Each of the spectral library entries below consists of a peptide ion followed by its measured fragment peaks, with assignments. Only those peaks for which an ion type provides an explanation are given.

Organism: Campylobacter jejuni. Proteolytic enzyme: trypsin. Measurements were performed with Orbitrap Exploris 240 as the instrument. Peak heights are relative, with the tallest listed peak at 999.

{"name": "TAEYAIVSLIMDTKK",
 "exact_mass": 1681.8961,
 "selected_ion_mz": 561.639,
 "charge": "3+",
 "peak_list": {"155.082": [44, "b2-18"], "157.133": [218, "AI-28 internal"], "173.092": [969, "b2"], "173.129": [173, "SL-28 internal"], "185.128": [169, "AI internal"], "185.165": [74, "IV-28 internal"], "201.087": [142, "AE internal"], "201.123": [52, "SL internal"], "207.112": [68, "YA-28 internal"], "213.159": [45, "IV internal"], "217.082": [58, "DT internal"], "230.150": [145, "TK internal"], "235.108": [237, "YA internal"], "265.118": [299, "EY-28 internal"], "275.103": [63, "EY-18 internal"], "275.208": [84, "y2"], "282.181": [70, "IVS-18 internal"], "293.113": [213, "EY internal"], "300.193": [44, "IVS internal"], "302.134": [175, "b3"], "314.207": [77, "SLI internal"], "345.176": [75, "DTK internal"], "346.140": [190, "AEY-18 internal"], "348.193": [121, "YAI internal"], "364.150": [385, "AEY internal"], "376.255": [268, "y3"], "435.187": [152, "AEYA internal"], "468.266": [82, "y8(2+)"], "477.233": [130, "EYAI internal"], "491.283": [194, "y4"], "517.800": [104, "y9(2+)"], "518.224": [161, "b5-18"], "536.232": [286, "b5"], "604.309": [47, "y5-18"], "609.860": [157, "y11(2+)"], "621.327": [80, "a6"], "622.322": [661, "y5"], "631.309": [73, "b6-18"], "649.318": [123, "b6"], "735.406": [536, "y6"], "848.493": [313, "y7"], "917.513": [76, "y8-18"], "935.523": [999, "y8"], "1034.590": [853, "y9"], "1147.668": [219, "y10"], "1218.719": [153, "y11"]}}
Est. probability: 99%